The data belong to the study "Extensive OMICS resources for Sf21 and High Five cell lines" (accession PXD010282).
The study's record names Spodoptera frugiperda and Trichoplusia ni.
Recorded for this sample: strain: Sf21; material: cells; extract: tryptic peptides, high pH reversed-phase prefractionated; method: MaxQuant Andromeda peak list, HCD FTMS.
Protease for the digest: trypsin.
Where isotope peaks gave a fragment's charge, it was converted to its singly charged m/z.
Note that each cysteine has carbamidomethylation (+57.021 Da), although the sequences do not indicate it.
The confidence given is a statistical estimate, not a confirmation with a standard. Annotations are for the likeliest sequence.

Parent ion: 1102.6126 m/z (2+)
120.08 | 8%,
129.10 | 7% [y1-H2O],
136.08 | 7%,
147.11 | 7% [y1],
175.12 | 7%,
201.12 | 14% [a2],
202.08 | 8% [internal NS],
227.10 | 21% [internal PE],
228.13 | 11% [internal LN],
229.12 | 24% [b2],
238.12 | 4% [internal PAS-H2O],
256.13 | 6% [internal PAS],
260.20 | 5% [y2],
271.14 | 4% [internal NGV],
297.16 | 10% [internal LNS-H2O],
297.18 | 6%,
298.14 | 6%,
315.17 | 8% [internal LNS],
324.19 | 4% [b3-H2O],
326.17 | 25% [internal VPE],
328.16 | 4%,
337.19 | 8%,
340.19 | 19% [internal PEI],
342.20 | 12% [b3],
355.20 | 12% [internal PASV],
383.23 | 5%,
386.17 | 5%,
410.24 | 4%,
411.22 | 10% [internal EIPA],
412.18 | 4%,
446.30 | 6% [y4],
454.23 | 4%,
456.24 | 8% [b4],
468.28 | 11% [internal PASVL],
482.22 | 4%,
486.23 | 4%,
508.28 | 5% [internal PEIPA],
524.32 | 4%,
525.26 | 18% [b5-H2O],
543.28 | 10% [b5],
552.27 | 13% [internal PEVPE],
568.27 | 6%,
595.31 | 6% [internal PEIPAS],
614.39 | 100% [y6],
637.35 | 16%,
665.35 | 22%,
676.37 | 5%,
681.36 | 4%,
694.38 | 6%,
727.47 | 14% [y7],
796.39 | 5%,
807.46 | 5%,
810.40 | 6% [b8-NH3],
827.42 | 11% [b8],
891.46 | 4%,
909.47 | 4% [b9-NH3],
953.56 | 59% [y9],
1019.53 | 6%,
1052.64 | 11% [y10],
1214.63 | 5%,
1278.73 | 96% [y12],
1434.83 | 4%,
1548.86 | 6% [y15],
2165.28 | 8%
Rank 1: DLLNSINGVPEVPEIPASVLK (confidence 99%)
PTMs: none; Molecular formula: C99H166N24O32; Calculated monoisotopic mass: 2203.2100 Da; Backbone bonds with an ion: 14 of 20; Source protein: SFRICE_014149 (SFRICE_014149, A0A2H1WHY4); Species: Spodoptera frugiperda; Neutral mass: 2203.211 Da; Stretches of unproven order: D1-L2, N7-G8, P10-E11, P13-E14, P16-A17, S18-V19